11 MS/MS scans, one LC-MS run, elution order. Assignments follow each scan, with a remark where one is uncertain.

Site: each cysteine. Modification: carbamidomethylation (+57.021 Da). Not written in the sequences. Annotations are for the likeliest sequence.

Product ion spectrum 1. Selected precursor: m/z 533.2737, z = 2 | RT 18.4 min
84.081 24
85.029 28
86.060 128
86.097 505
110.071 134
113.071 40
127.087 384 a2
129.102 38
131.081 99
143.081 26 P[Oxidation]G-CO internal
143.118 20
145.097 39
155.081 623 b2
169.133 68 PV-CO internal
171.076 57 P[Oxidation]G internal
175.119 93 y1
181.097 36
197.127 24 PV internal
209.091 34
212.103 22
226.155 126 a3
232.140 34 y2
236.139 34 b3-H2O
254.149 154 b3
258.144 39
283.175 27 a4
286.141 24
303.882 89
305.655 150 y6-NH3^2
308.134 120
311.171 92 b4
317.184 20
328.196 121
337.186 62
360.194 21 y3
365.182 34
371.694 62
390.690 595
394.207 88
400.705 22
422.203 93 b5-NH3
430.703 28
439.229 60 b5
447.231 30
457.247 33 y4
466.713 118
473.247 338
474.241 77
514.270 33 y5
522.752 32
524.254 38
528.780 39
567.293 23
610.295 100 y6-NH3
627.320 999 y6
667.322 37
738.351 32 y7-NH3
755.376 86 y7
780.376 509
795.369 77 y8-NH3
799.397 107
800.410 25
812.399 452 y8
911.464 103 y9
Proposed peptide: GPVGQP[Oxidation]GPQGR - likely

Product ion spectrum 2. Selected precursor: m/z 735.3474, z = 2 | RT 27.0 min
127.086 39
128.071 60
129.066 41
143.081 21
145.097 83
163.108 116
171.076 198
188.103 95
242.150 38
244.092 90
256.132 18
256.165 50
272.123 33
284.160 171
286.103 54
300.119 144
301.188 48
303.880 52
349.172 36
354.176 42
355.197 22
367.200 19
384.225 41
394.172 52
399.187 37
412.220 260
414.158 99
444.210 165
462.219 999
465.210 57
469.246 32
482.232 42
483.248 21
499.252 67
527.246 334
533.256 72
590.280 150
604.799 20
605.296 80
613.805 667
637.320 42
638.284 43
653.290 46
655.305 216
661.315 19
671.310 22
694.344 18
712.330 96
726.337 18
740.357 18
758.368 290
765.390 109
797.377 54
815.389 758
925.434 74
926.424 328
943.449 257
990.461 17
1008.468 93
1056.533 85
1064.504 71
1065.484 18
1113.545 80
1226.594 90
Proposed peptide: no confident match

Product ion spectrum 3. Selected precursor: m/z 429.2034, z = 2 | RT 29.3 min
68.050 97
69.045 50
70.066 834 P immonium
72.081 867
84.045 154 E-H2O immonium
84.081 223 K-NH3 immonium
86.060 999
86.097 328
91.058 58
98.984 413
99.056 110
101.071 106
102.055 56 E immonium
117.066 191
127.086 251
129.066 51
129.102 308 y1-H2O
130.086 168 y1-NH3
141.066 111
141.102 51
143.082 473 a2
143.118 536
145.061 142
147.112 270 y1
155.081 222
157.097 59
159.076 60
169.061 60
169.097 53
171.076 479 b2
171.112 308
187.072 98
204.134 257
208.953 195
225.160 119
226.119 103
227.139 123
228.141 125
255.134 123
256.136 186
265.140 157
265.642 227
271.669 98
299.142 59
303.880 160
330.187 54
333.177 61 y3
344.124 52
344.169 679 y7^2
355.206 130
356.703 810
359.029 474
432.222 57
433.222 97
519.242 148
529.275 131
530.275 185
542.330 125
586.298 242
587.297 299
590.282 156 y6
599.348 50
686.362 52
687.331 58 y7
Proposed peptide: GP[Oxidation]PGEAGEK - toss-up

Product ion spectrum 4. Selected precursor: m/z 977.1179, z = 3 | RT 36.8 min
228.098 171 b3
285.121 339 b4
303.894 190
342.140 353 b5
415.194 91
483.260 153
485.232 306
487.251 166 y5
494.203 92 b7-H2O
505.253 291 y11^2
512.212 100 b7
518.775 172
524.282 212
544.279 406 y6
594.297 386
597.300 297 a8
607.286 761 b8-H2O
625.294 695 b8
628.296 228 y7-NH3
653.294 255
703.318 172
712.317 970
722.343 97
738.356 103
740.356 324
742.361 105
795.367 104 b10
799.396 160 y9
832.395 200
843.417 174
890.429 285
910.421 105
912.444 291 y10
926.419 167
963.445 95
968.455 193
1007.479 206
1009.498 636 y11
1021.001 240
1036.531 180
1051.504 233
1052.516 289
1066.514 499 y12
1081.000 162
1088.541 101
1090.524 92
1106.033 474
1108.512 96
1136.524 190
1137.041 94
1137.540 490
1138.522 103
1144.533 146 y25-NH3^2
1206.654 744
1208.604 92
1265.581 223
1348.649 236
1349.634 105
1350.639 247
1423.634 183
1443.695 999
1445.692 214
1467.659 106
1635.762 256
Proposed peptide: GGP[Oxidation]GGP[Oxidation]GLP[Oxidation]GP[Oxidation]AGKNGETGP[Oxidation]QGPP[Oxidation]GPTGPAGDK - long shot

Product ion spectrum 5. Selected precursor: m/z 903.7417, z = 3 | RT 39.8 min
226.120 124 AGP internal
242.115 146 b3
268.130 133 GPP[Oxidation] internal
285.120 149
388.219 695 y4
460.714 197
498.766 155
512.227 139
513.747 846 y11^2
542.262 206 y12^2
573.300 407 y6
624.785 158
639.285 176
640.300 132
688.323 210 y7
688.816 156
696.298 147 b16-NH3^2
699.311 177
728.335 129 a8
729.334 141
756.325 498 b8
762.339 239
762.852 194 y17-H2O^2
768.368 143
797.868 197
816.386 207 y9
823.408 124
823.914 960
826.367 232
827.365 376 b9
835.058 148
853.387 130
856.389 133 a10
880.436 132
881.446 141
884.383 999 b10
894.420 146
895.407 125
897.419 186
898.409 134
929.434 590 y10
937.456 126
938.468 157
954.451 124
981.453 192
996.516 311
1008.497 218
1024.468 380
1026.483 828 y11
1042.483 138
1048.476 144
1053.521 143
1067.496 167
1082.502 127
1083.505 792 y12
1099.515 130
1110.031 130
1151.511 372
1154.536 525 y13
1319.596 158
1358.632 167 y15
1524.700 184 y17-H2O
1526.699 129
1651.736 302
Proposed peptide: GAP[Oxidation]GDRGEAGP[Oxidation]P[Oxidation]GP[Oxidation]AGFAGPP[Oxidation]GADGQP[Oxidation]GAK - long shot

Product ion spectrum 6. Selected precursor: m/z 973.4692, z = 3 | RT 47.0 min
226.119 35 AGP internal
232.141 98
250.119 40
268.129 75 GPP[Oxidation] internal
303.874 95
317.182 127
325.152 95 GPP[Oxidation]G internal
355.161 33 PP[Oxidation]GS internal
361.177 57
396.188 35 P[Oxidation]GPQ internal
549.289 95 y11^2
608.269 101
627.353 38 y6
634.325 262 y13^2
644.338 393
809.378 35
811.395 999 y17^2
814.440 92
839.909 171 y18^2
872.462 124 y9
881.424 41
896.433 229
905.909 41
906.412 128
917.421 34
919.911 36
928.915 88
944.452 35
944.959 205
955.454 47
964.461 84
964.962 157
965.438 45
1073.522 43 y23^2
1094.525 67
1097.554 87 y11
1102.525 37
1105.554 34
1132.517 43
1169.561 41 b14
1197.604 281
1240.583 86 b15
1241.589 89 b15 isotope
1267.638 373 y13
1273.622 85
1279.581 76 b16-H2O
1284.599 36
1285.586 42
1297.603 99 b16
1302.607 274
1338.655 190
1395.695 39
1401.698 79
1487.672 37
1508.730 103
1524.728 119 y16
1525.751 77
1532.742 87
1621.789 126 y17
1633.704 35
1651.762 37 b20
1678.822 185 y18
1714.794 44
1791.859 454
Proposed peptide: GPTGSAGTSGP[Oxidation]P[Oxidation]GLAGPP[Oxidation]GSP[Oxidation]GPQGSTGPQGIR - long shot; alternatively GP[Oxidation]TGSAGTSGPP[Oxidation]GLAGPP[Oxidation]GSP[Oxidation]GPQGSTGPQGIR - long shot

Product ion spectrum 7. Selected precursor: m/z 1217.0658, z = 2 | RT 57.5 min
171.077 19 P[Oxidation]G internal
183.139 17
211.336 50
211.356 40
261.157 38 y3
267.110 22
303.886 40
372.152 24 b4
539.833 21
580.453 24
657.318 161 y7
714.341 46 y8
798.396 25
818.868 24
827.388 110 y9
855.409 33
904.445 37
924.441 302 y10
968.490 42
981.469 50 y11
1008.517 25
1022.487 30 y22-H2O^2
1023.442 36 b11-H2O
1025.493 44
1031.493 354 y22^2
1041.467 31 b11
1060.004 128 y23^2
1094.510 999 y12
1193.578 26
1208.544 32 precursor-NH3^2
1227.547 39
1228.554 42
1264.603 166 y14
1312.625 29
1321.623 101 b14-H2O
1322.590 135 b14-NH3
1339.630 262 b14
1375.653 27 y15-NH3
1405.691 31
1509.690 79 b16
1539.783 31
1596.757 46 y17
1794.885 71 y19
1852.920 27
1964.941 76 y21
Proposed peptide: GEQGPP[Oxidation]GPTGFQGLP[Oxidation]GPP[Oxidation]GPP[Oxidation]GEGGK - likely

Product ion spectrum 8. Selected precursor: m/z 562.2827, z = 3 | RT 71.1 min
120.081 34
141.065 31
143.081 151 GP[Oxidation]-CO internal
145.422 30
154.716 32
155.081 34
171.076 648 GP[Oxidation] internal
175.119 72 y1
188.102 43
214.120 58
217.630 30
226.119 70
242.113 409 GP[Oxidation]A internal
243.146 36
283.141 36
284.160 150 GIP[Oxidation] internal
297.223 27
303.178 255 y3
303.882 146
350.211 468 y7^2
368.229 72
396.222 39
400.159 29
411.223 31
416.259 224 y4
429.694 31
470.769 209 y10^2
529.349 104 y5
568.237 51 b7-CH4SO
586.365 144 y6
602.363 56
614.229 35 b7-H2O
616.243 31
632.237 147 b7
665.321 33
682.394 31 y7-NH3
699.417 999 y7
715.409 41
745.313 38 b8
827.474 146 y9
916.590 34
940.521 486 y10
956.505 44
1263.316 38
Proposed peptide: GEM[Oxidation]GP[Oxidation]AGIP[Oxidation]GAP[Oxidation]GLIGAR - likely

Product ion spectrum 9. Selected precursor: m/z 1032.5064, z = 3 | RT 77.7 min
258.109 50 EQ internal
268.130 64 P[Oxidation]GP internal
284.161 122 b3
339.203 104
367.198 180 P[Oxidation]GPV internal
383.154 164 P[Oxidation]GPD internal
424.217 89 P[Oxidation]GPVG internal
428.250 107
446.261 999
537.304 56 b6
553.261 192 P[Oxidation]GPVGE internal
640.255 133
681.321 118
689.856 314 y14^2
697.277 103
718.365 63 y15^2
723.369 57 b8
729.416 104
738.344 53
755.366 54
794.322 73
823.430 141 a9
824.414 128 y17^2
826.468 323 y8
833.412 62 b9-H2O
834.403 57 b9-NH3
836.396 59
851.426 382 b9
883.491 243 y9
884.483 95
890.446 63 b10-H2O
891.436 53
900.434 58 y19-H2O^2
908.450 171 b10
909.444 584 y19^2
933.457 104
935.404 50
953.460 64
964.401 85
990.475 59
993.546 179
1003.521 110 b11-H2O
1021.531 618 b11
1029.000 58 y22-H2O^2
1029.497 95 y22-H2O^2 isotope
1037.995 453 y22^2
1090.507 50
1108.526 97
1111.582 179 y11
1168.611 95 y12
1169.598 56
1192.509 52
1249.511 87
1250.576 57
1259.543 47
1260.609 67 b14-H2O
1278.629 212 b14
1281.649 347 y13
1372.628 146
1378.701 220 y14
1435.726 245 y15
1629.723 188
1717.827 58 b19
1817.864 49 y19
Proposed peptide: GIP[Oxidation]GPVGEQGLP[Oxidation]GSP[Oxidation]GPDGPP[Oxidation]GPMGP[Oxidation]P[Oxidation]GLP[Oxidation]GLK - toss-up

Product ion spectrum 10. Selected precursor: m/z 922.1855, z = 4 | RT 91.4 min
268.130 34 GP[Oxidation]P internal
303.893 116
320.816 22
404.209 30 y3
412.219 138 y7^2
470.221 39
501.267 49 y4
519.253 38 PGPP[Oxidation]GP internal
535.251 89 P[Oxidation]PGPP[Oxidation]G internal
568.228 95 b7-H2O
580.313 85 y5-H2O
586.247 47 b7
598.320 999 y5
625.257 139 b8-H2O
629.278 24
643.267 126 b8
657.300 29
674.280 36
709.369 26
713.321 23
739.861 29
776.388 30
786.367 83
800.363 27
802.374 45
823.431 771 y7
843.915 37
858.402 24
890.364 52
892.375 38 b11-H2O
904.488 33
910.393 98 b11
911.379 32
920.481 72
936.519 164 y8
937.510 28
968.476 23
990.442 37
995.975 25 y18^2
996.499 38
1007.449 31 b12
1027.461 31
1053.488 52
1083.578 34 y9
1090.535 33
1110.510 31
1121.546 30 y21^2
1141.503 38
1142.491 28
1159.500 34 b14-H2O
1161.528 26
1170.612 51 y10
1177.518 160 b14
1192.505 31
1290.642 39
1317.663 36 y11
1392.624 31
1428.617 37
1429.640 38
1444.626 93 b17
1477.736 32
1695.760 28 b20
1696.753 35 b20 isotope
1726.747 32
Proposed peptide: TGDSGPAGP[Oxidation]PGPP[Oxidation]GPP[Oxidation]GPPGPPSGGYDFSFLPQPPQEK - long shot; alternatively TGDSGPAGPP[Oxidation]GPP[Oxidation]GP[Oxidation]PGPPGPPSGGYDFSFLPQPPQEK - long shot

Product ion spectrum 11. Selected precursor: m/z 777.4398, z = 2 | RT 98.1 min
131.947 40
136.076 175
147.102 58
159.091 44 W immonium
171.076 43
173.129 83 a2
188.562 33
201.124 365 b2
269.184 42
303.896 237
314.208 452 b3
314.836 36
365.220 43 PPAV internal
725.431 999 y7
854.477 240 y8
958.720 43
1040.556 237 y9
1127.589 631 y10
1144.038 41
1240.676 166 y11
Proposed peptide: SLLISWEPPAVSVR - very likely

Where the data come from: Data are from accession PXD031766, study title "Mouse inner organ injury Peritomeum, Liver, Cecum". Organism of origin: Mus musculus. The study asks how internal organs heal injuries, tracing preexisting extracellular matrix labeled with NHS-biotin (EZ-LINK) on the mesothelial surface of peritoneum, liver and cecum. Twenty-four hours after injury at a site distant from the label, labeled matrix from the original patch and from the wound was pulled down and analysed by proteomics to compare organ-specific matrix composition. NHS-EZ-LINK biotin-labeled matrix pulled down with streptavidin; FASP digestion with Lys-C and trypsin; nano-LC C18 (HSS T3, 105 min gradient) on Q Exactive HF, data-dependent top 10, label-free quantification. Recorded for this sample: strain: C57BL/6J; genotype: wild type; material: peritoneum; site: distant wound; treatment: surface matrix labeling with NHS-biotin and distant injury; time: 24 hours post injury; extract: streptavidin pulldown of biotin-labeled matrix. enzyme=trypsin. Tandem mass spectra were obtained on Q Exactive HF by means of HCD fragmentation.